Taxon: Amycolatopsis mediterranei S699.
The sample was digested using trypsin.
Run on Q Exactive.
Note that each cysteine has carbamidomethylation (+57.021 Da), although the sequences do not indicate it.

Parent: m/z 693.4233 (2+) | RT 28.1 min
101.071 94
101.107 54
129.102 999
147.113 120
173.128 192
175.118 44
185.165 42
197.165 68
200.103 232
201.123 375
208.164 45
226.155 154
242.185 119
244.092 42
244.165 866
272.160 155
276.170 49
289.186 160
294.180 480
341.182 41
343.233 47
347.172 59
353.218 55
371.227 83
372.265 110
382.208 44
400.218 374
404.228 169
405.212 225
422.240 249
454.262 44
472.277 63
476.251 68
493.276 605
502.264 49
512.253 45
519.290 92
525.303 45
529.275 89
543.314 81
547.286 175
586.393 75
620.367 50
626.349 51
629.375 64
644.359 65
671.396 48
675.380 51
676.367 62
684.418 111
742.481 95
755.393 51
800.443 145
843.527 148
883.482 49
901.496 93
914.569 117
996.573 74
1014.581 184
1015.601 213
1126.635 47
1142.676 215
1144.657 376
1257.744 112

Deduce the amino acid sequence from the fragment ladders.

Precursor m/z 693.4233, charge 2+, neutral mass 1384.832 Da.

In the y series, reading runs from the C-terminus and begins at water plus a proton (19.018):
y1 147.113: +128.095 = K
y2 244.165: +97.052 = P
y3 372.265: +128.100 = K
y5 586.393: +214.128 = a gap that fits L/I + T (order open)
y(n) 742.481: +156.088 = a gap that fits R, or G + V (order open)
y(n) 843.527: +101.046 = T
y(n) 914.569: +71.042 = A
y(n) 1015.601: +101.032 = T
y(n) 1144.657: +129.056 = E
y(n) 1257.744: +113.087 = L/I
Whole peptide (MH+) minus the last y ion: 128.10 = K

Stepping through the b ions from the N-terminus, beginning from a proton (1.007):
b2 242.185: +241.178 = a gap that fits K + L/I (order open)
b3 371.227: +129.042 = E
b4 472.277: +101.050 = T
b5 543.314: +71.037 = A
b6 644.359: +101.045 = T
b(n) 800.443: +156.084 = a gap that fits R, or G + V (order open)
b(n) 901.496: +101.053 = T
b(n) 1014.581: +113.085 = L/I
b(n) 1142.676: +128.095 = K
Beyond the last b ion, up to the whole peptide (MH+, less water): 225.15 = a gap that fits K + P (order open)

Reading, N- to C-terminus: KLETAT<gap 156.084>TLKPK (unresolved stretches are given as masses). L stands for leucine or isoleucine, which have the same mass.

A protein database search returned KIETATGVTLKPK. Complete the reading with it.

GV weighs 156.090, for the gap of 156.084.
Calculated mass 1384.829 Da; observed 1384.832 Da.

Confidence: very high, 99%
Fragment ions:
- y1 +K, 147.11
- y2 +P, 244.17
- y3 +K, 372.27
- y5 +TL, 586.39
- y6++ +V, 343.23
- y7 +G, 742.48
- y8 +T, 843.53
- y9 +A, 914.57
- y10 +T, 1015.60
- y11 +E, 1144.66
- y12 +I, 1257.74
- y12++, 629.38
- b2 +KI, 242.19
- b3 +E, 371.23
- b4 +T, 472.28
- b5 +A, 543.31
- b6 +T, 644.36
- b8 +GV, 800.44
- b9 +T, 901.50
- b10 +L, 1014.58
- b11 +K, 1142.68
- b12++ +P, 620.37
- y1-H2O, 129.10
- y2-H2O, 226.16
- y11-H2O, 1126.64
- b3-H2O, 353.22
- b4-H2O, 454.26
- b5-H2O, 525.30
- b6-H2O, 626.35
- b9-H2O, 883.48
- b10-H2O, 996.57
- a1, 101.11
- prec-H2O++, 684.42
- internal-VT-CO, 173.13
- internal-VT, 201.12